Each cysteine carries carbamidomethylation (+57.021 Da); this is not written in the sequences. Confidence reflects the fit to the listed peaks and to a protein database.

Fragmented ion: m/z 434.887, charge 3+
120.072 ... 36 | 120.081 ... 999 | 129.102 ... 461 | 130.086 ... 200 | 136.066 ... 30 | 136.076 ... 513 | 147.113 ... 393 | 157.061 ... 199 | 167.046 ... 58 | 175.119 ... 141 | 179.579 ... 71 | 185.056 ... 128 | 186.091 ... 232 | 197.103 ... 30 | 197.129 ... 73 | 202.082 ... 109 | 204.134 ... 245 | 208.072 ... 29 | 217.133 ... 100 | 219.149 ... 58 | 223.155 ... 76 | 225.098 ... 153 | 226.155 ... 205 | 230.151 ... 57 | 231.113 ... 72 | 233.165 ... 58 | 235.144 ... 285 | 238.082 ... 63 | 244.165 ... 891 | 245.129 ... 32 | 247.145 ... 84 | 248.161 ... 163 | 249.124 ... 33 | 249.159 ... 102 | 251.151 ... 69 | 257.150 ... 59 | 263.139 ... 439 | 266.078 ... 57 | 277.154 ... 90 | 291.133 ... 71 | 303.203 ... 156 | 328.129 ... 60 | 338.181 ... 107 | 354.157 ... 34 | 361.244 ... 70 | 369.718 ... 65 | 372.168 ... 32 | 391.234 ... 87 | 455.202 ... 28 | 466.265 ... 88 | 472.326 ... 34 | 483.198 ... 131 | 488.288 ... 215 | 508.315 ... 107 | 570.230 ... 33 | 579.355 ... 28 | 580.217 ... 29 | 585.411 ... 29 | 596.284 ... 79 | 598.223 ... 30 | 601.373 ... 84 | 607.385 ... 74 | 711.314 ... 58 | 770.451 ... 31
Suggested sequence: SNEFSHLPFPK (0.99)
Molecular formula: C61H87N15O17
Matched intensity: 45%
Backbone bonds with an ion: 7 of 10
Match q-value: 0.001
From protein: Alpha-2-macroglobulin family protein (TDE_2137, Q73KT0)
Location: 436-446
Measured neutral mass: 1301.639 Da
Order not fixed by the main ion series: S1-N2, E3-S5
Explained peaks:
120.081,imm(F)
244.165,y2
129.102,y1-H2O
147.113,y1
488.288,y4
226.155,y2-H2O
130.086,y1-NH3
185.056,b2-NH3
202.082,b2
338.181,int. SHL
391.234,y3
601.373,y5
369.718,y6++
354.157,int. FSH-H2O
372.168,int. FSH

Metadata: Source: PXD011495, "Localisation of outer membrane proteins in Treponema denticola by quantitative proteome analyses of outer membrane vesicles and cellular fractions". Biological source: Treponema denticola ATCC 35405. Cleavage enzyme: trypsin. The peptides were measured on Q Exactive.